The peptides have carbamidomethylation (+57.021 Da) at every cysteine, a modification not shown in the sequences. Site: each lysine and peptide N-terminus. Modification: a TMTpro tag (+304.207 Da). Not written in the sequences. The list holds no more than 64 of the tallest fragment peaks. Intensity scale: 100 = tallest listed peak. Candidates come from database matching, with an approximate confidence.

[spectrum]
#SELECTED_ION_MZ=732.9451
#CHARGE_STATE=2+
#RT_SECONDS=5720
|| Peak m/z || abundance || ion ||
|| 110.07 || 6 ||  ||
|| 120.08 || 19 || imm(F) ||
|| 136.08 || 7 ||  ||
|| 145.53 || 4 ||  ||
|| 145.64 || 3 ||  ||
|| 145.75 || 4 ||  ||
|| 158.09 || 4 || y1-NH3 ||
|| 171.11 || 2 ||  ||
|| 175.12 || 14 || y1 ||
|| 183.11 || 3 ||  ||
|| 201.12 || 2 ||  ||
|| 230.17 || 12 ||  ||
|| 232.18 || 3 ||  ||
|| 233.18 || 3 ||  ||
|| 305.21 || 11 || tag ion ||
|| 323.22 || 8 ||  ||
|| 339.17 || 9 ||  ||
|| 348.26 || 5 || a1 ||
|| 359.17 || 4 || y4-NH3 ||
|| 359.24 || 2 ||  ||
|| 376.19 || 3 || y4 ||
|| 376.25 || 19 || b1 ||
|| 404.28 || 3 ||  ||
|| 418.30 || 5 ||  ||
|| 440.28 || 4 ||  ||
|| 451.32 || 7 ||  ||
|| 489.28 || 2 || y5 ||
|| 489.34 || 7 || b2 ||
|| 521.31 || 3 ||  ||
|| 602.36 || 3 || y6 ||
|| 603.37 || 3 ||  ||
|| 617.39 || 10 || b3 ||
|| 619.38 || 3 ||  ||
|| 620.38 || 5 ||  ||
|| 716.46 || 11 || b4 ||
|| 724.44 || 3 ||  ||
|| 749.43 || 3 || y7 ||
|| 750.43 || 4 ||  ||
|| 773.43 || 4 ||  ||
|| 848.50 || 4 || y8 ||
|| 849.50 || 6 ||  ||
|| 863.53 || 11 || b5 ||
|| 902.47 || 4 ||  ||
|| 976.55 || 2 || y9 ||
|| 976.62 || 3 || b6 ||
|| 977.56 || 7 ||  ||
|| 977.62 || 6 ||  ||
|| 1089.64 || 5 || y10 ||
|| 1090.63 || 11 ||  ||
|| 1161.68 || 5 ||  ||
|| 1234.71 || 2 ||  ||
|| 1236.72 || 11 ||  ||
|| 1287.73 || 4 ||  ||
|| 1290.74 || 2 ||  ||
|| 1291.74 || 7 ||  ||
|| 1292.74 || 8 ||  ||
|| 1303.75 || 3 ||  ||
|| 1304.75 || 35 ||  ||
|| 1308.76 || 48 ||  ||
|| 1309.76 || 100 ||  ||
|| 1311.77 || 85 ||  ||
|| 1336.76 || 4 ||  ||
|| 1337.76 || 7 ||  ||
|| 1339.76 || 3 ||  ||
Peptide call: AIQVFLLGGSR (99%)
Modifications: only the fixed ones
Theoretical neutral mass: 1463.8785 Da
Backbone bonds with an ion: 8 of 10
Protein match: Laminin subunit alpha-5 (LAMA5, O15230)
Taxon: Homo sapiens
Neutral mass: 1463.876 Da
Order taken from the database: G8-S10

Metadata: Sample species: Homo sapiens. For digestion, trypsin was used. Spectra from Orbitrap Exploris 480, fragmentation method HCD.